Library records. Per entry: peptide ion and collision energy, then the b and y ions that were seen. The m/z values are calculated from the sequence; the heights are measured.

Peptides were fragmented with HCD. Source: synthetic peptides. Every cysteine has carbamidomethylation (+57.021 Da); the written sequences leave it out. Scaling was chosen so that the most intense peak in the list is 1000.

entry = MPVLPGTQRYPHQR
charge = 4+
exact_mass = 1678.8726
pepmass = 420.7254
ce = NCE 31
# mz,I,ion
175.12,66,y1
229.10,11,b2
286.16,5,y6+++
303.18,32,y2
328.17,24,b3
413.88,387,y10+++
428.73,6,y6++
440.24,37,y3
441.25,13,b4
451.58,51,y11+++
492.76,41,y7++
516.95,22,y13+++
537.29,42,y4
543.28,62,y8++
571.79,202,y9++
572.30,108,b10++
620.32,1000,y10++
620.83,683,b11++
676.86,364,y11++
700.35,24,y5
726.40,172,y12++
//

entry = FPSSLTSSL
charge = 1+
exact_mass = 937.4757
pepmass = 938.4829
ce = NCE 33
# mz,I,ion
219.13,211,y2
245.13,452,b2
306.17,125,y3
332.16,415,b3
407.21,160,y4
419.19,457,b4
532.28,556,b5
633.32,327,b6
720.36,256,b7
791.41,1000,y8
807.39,179,b8
//

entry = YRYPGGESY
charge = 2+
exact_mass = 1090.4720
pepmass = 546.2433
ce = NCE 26
# mz,I,ion
182.08,675,y1
269.11,676,y2
319.16,3,b5++
320.17,116,b2
347.67,21,b6++
412.19,122,b7++
455.18,4,y4
455.71,234,b8++
483.24,186,b3
512.20,9,y5
580.29,24,b4
609.25,127,y6
637.31,115,b5
694.33,166,b6
772.31,77,y7
823.37,1000,b7
910.41,574,b8
928.42,32,y8
//

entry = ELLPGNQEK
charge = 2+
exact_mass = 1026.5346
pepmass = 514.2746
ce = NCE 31
# mz,I,ion
147.11,55,y1
243.13,484,b2
336.67,550,y6++
356.22,66,b3
393.21,130,y7++
518.26,12,y4
575.28,118,y5
672.33,1000,y6
785.42,153,y7
881.44,16,b8
//

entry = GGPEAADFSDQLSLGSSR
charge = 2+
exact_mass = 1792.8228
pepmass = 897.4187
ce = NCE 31
# mz,I,ion
175.12,121,y1
212.10,169,b3
262.15,87,y2
341.15,296,b4
349.18,102,y3
406.20,492,y4
412.18,344,b5
483.22,209,b6
519.29,193,y5
598.25,125,b7
606.32,449,y6
719.40,206,y7
745.32,76,b8
840.40,237,y16++
847.46,337,y8
962.49,281,y9
1049.52,766,y10
1196.59,650,y11
1311.62,927,y12
1382.65,1000,y13
1453.69,507,y14
1582.73,58,y15
//

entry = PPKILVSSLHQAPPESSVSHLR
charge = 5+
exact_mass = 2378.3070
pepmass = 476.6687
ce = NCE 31
# mz,I,ion
175.12,157,y1
195.11,70,b2
213.13,108,y3++
256.65,176,y4++
275.19,51,b5++
288.20,139,y2
306.18,86,y5++
323.21,118,b3
324.73,80,b6++
337.85,54,y9+++
349.70,76,y6++
370.20,256,y10+++
393.22,149,y7++
400.91,309,b11+++
424.59,303,b12+++
425.26,234,y3
436.29,81,b4
456.94,126,b13+++
457.74,53,y8++
482.25,97,y13+++
506.26,588,y9++
512.29,725,y4
536.83,236,b10++
549.38,120,b5
554.79,1000,y10++
577.96,149,y16+++
590.31,47,y11++
600.86,220,b11++
610.99,84,y17+++
611.36,166,y5
636.38,746,b12++
684.90,79,b13++
698.39,166,y6
785.43,364,y7
797.95,81,b15++
914.47,121,y8
935.59,52,b9
1011.52,181,y9
//

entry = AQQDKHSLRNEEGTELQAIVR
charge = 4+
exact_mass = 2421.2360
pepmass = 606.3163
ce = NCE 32
# mz,I,ion
175.12,134,y1
194.14,20,y3++
200.10,106,b2
274.19,156,y2
293.69,27,y5++
328.16,21,b3
350.23,26,y6++
387.27,231,y3
398.19,10,b7++
443.19,33,b4
454.73,10,b8++
458.31,808,y4
498.57,46,b13+++
532.26,52,b14+++
571.28,17,b5
575.27,94,b15+++
586.37,688,y5
589.80,14,b10++
612.97,14,b16+++
654.33,56,b11++
699.45,172,y6
708.34,12,b6
718.85,98,b12++
741.72,25,y19+++
747.36,222,b13++
795.37,10,b7
797.88,289,b14++
828.49,51,y7
857.96,37,y15++
862.40,1000,b15++
908.46,11,b8
918.95,206,b16++
926.49,21,y16++
982.97,37,b17++
1018.49,17,b18++
//

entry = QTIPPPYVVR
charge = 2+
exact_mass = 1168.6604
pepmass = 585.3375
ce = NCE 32
# mz,I,ion
175.12,31,y1
230.11,114,b2
274.19,5,y2
317.19,39,y5++
343.20,40,b3
365.72,190,y6++
373.26,7,y3
414.24,263,y7++
536.32,10,y4
633.37,112,y5
730.42,202,y6
827.48,1000,y7
940.56,110,y8
1041.61,11,y9
//